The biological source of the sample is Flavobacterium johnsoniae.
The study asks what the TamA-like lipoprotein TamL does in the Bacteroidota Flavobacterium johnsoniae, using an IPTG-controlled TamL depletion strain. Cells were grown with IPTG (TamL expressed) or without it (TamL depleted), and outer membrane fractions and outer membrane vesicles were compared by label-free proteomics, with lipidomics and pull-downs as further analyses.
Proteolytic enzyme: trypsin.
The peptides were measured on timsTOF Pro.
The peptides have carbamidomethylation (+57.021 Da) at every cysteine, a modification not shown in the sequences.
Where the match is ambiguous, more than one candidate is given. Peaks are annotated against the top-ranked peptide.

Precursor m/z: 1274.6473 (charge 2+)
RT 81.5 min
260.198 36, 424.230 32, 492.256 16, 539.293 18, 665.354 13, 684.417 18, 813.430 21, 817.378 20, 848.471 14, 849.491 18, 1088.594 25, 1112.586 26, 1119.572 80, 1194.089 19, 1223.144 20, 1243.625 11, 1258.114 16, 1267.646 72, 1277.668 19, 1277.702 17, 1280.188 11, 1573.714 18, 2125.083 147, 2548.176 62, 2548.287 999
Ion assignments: 260.198 y2; 665.354 y5; 2125.083 y19; 1119.572 y20++; 424.230 b3; 1088.594 b10; 2548.287 parent
Possible sequences: {"YFLPVGGIIQNSNADFFQYNLK": "60%"}
Precursor neutral mass: 2547.280 Da